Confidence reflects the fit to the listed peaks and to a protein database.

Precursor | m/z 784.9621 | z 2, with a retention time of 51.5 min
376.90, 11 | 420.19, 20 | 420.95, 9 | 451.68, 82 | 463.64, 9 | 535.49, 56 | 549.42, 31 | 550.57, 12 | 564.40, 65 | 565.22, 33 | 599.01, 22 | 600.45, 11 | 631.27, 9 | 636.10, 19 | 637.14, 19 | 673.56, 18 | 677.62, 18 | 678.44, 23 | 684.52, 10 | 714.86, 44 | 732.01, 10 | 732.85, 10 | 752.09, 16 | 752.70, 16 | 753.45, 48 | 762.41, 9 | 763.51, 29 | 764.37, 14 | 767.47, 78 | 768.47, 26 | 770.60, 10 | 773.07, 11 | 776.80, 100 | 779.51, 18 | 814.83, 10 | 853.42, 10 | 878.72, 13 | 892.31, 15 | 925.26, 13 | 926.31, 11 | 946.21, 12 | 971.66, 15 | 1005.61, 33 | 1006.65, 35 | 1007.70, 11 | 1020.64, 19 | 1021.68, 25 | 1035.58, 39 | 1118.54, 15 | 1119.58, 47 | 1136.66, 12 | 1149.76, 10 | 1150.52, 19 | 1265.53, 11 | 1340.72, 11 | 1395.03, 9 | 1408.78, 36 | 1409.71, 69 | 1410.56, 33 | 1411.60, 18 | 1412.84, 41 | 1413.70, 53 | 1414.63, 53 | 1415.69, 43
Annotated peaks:
451.68 → y1 +K[TMTpro]
564.40 → y2 +L
677.62 → y3 +I
1149.76 → y7
420.19 → b1 +[TMTpro]-D
535.49 → b2 +D
1005.61 → b6
1118.54 → b7 +L
Proposed peptides:
- [TMTpro]-DDTQQILK[TMTpro], probability 99%
Modified residues: a TMTpro tag on the N-terminus and a TMTpro tag on K8; Molecular formula: C56[13C]14H119N13[15N]4O22; Error: +1.9 ppm; Explained intensity: 18%; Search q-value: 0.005; From protein: N-myc-interactor (NMI, Q13287); Taxon: Homo sapiens; Precursor neutral mass: 1567.910 Da; Order not fixed by the main ion series: T3-Q5

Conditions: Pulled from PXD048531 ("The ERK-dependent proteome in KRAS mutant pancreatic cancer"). Biological source: Homo sapiens. Sample conditions: material: cultured cells; health: pancreatic ductal adenocarcinoma (KRAS mutant); extract: total peptides (global proteome); multiplexed conditions: SCH772984 1 uM vs vehicle (DMSO), 1 h and 24 h; fraction: 16. Digestion enzyme: trypsin. The fragmentation method was CID, and the measurements were made on Orbitrap Fusion Lumos. The fragment scans are low resolution (about ±0.5 m/z).